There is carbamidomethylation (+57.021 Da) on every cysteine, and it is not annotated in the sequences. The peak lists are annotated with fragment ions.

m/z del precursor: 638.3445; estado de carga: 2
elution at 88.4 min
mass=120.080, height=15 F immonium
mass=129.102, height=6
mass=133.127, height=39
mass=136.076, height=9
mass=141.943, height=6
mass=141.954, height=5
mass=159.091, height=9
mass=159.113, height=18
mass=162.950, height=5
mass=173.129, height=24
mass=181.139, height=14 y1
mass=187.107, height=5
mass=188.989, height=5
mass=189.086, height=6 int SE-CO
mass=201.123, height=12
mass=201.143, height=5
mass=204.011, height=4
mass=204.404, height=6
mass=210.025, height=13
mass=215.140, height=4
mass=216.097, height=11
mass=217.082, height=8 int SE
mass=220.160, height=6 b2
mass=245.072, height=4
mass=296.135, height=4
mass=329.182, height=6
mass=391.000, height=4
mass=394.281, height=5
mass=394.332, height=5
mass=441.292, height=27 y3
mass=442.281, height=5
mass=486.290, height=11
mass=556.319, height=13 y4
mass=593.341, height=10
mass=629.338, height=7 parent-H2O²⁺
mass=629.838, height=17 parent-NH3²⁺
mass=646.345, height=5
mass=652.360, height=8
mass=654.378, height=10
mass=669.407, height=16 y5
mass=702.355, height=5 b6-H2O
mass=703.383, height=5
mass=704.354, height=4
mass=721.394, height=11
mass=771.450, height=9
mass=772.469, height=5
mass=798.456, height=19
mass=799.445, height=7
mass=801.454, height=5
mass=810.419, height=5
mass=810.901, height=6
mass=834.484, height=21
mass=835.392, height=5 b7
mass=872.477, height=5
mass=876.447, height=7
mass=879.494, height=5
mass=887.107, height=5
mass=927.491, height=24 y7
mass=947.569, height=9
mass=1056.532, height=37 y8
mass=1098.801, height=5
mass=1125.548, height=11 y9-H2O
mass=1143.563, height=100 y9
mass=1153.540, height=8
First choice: K[Label:2H(4)]SEEEIDFLR[Label:13C(6)]
Probability correct: 99%
Modifications: a SILAC label on K1 and a heavy SILAC label on R10 | Molecular formula: C49[13C]6H84[2H]4N14O20 | Monoisotopic mass: 1274.6752 Da | Precursor error: -0.6 ppm | Intensity explained: 43% | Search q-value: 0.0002 | From protein: Eukaryotic translation initiation factor 3 subunit L (EIF3L, Q9Y262) | Taxon: Homo sapiens | Residues whose order the peaks leave open: F8-L9

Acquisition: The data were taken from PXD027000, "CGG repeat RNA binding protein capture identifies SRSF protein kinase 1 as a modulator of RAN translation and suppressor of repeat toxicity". The biological source of the sample is Homo sapiens. Recorded for this sample: strain: HEK293T; material: cells; extract: FLAG pull-down of PP7-tagged RNA. Digest: trypsin. Which instrument and fragmentation? Orbitrap Fusion and HCD.